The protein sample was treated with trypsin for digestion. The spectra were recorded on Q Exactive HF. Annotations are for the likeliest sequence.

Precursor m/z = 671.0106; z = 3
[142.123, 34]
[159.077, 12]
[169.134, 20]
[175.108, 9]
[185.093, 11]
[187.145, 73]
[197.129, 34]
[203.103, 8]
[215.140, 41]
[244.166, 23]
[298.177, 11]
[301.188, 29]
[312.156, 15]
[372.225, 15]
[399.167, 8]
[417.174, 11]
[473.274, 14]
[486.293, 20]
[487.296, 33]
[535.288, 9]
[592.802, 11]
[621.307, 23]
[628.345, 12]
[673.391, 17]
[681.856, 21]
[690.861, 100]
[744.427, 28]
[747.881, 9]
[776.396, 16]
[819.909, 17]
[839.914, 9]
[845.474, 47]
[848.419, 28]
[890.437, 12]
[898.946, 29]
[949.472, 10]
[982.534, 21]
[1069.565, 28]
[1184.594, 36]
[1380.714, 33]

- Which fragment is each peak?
  - 244.166: y2
- 301.188: y3
- 372.225: y4
- 473.274: y5
- 673.391: y7
- 744.427: y8
- 845.474: y9
- 982.534: y10
- 1069.565: y11
- 535.288: y11^2
- 1184.594: y12
- 592.802: y12^2
- 1380.714: y14
- 690.861: y14^2
- 747.881: y15^2
- 776.396: y16^2
- 819.909: y17^2
- 848.419: y18^2
- 898.946: y19^2
- 949.472: y20^2
- 215.140: b2
- 681.856: y14-18^2
- 839.914: y18-17^2
- 890.437: y19-17^2
- 197.129: b2-18
- 298.177: b3-18
- 187.145: a2
- 159.077: internal TG
- 175.108: internal TT-28
- 185.093: internal TT-18
- 203.103: internal TT
- 312.156: internal PVD

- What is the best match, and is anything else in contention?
  - ITTGSGNPVDSHTASLTAGPK	99%

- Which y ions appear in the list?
  y2, y3, y4, y5, y7, y8, y9, y10, y11, y12, y14, y15, y16, y17, y18, y19 and y20.

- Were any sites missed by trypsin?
  Zero.